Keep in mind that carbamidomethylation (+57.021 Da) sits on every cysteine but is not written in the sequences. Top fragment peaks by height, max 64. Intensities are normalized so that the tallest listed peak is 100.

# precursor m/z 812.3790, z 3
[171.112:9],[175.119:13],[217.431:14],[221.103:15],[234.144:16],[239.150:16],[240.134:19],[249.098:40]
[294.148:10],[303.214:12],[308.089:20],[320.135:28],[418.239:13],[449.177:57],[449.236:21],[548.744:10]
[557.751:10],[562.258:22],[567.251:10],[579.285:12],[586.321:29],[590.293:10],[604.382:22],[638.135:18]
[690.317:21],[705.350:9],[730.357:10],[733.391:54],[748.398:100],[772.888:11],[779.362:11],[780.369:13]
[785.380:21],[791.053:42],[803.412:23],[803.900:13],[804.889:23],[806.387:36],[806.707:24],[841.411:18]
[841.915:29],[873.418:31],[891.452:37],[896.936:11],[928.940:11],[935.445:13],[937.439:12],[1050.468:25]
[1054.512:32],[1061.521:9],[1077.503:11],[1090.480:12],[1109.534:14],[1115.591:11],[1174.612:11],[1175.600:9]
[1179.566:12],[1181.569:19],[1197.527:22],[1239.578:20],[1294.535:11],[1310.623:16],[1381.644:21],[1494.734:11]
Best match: QKFEEM(ox)QSTAGQYGDDLRSTK, probability 90%
Modifications: oxidation on M6
Formula: C101H159N29O39S
Cleavages seen: 5 of 20
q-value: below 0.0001
Precursor neutral mass: 2434.115 Da
Order not shown by the fragments: Q1-T9, G11-Q12, G14-D16, L17-K21
Interpreted peaks:
y8: 891.452
precursor-H2O^3: 806.387
y9: 1054.512
precursor-NH3^3: 806.707
y15-H2O^2: 804.889
y5: 604.382
y11: 1239.578
b2-NH3: 240.134
y12: 1310.623
b2-H2O: 239.150
Likely co-fragmented peptide: LGEEFDETTADDRK, charge 2, m/z 813.37; its peaks: b2 171.112, y2 303.214, y3 418.239, y6 705.350, y8 935.445, y9 1050.468, y10 1197.527

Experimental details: Organism(s): Danio rerio. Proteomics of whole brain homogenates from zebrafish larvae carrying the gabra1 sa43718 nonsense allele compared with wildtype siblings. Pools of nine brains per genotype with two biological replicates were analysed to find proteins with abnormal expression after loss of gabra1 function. Sample details: material: whole brain homogenate. Proteins were digested with trypsin. The instrument used was Q Exactive.